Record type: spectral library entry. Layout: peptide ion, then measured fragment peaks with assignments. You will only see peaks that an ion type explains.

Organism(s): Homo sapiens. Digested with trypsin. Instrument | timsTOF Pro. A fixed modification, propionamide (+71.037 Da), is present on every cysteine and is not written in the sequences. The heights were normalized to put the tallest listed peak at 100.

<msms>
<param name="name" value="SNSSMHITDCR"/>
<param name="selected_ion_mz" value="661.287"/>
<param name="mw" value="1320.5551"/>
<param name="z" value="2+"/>
<MZ>349.1668 408.1999 464.1947 565.2427 617.7712 644.2476 678.3237 815.3798 946.4185 1120.4790</MZ>
<rel_int>100.0 52.8 16.3 31.4 26.1 33.5 23.4 93.2 35.0 25.1</rel_int>
<label>"y2" "y6++" "y3" "y4" "y10++" "b6" "y5" "y6" "y7" "y9"</label>
</msms>
Estimated confidence: 0.99

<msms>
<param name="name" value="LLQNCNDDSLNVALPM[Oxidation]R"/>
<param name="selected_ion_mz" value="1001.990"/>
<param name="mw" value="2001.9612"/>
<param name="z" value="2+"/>
<MZ>355.2091 419.2085 532.2913 539.3333 603.3248 702.4040 816.4471 872.3849 987.4201 1131.5767 1471.6721 1534.7013 1584.7748 1648.7351 1776.7953</MZ>
<rel_int>19.5 100.0 61.5 12.5 34.7 15.9 11.8 8.8 15.6 12.1 13.0 25.6 10.2 17.4 25.6</rel_int>
<label>"y3-CH4SO" "y3" "y4" "y5-CH4SO" "y5" "y6" "y7" "b7" "b8" "y10" "b13" "y13" "b14" "y14" "y15"</label>
</msms>
Estimated confidence: 0.99